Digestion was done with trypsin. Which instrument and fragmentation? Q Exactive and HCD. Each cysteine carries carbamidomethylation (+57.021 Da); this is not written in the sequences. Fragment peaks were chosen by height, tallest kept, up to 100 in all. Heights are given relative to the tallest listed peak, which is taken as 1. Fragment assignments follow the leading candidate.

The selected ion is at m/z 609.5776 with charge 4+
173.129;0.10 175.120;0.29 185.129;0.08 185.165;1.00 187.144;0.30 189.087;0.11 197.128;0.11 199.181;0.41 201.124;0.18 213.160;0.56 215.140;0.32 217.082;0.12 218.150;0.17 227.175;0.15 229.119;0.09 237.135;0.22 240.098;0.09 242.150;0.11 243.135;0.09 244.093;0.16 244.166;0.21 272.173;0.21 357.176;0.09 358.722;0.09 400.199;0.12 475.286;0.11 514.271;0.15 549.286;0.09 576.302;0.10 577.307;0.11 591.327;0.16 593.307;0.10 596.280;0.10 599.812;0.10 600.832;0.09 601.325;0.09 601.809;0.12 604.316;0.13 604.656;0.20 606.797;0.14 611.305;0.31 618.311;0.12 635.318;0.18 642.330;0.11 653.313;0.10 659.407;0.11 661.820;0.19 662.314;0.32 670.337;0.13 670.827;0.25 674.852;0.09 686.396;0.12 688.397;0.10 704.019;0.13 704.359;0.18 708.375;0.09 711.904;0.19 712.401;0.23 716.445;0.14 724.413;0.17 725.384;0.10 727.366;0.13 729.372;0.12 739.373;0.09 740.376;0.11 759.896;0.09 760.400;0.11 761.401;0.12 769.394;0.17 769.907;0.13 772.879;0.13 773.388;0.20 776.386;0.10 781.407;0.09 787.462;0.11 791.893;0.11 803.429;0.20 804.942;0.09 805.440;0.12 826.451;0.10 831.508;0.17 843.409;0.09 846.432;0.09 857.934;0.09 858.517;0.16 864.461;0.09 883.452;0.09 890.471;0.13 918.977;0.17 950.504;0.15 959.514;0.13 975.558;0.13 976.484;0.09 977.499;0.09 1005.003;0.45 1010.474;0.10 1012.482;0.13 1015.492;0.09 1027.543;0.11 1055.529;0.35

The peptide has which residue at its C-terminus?
Lysine, written K.

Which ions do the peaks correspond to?
218.15: y(2) | 475.29: y(4) | 659.41: y(6) | 787.46: y(7) | 858.52: y(8) | 769.39: y(14)^2+ | 883.45: y(16)^2+ | 918.98: y(17)^2+ | 976.48: y(18)^2+ | 1005.00: y(19)^2+ | 670.34: y(19)^3+ | 1055.53: y(20)^2+ | 704.02: y(20)^3+ | 213.16: b(2) | 201.12: y(2)-NH3 | 760.40: y(14)-H2O^2+ | 185.17: a(2) | 244.09: int GDA | 704.36: y(20)^3+ 13C

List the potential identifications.
IVITGDADIDHDQALAQAIKEAK
How sure: 99%

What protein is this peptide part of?
Band 4.1-like protein 3 (EPB41L3, Q9Y2J2, Homo sapiens), residues 1039 to 1061; the same sequence is also encoded elsewhere (other genes: 1).

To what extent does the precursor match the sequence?
We calculate m/z 609.5749, so the error is +4.5 ppm.

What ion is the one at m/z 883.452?
m/z: 883.452 | Ion: y(16)^2+ | Description: the last 16 residues (DIDHDQALAQAIKEAK), charge 2+